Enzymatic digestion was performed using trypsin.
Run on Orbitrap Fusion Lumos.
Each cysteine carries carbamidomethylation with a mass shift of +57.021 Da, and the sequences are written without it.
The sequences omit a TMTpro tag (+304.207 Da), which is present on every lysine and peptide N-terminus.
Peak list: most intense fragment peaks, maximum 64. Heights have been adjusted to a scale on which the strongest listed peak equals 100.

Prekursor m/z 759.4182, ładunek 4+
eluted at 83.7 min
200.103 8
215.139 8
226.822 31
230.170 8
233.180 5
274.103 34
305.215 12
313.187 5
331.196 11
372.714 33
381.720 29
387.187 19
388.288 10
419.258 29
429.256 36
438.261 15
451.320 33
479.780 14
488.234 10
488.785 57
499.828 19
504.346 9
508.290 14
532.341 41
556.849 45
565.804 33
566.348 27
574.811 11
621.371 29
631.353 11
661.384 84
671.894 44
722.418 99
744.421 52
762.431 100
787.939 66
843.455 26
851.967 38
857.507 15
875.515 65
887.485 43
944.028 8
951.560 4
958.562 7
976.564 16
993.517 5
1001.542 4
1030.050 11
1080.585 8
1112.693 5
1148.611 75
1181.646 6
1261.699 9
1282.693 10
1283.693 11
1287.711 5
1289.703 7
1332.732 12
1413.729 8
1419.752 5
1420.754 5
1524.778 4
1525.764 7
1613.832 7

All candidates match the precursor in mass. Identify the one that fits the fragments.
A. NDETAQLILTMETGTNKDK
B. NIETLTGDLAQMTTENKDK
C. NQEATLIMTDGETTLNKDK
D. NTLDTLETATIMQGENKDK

B, that is, NIETLTGDLAQMTTENKDK. Matched b and y ions per candidate: 6 for A, 24 for B, 6 for C and 7 for D.

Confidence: near certain
Annotation: int(AQ) = 200.103, int(TL) = 215.139, int(TGD) = 274.103, cleaved tag = 305.215, int(LAQ) = 313.187, int(LTGD) = 387.187, b1 = 419.258, y1 = 451.320, y3^2+ = 499.828, a2 = 504.346, b2 = 532.341, y4^2+ = 556.849, y2 = 566.348, y5^2+ = 621.371, b3 = 661.384, y6^2+ = 671.894, y7^2+ = 722.418, b4-H2O = 744.421, b4 = 762.431, y8^2+ = 787.939, y9-NH3^2+ = 843.455, y9^2+ = 851.967, b5-H2O = 857.507, b5 = 875.515, y10^2+ = 887.485, y11^2+ = 944.028, b6 = 976.564, y12^2+ = 1001.542, y13^2+ = 1030.050, y14^2+ = 1080.585, y4 = 1112.693, b8 = 1148.611, b9 = 1261.699, b10 = 1332.732